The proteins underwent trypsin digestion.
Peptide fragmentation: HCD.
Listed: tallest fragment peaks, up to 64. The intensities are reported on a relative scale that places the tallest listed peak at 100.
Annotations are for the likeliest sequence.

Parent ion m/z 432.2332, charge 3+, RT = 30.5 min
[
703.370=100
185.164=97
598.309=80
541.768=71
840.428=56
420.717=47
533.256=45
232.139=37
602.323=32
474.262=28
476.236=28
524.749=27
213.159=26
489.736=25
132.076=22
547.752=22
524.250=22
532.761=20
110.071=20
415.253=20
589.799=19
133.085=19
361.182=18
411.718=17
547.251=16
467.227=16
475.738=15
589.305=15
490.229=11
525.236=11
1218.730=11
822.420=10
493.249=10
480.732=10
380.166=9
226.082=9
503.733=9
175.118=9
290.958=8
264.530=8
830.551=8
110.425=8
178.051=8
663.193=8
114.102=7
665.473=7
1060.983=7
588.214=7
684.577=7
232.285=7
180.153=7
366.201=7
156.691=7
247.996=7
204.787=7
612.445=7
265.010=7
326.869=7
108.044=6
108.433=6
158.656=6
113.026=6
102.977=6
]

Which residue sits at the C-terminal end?
Arginine, written R.

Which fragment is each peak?
175.12  y1
232.14  y2
361.18  y3
474.26  y4
602.32  y5
703.37  y6
840.43  y7
420.72  y7(2+)
541.77  y9(2+)
598.31  y10(2+)
213.16  b2
822.42  y7-18
475.74  y8-18(2+)
476.24  y8-17(2+)
532.76  y9-18(2+)
533.26  y9-17(2+)
589.31  y10-18(2+)
589.80  y10-17(2+)
185.16  a2
380.17  int. NQH
493.25  int. LNQH
110.07  imm H

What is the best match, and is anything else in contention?
VLNQHTQLEGR
Match confidence: 99%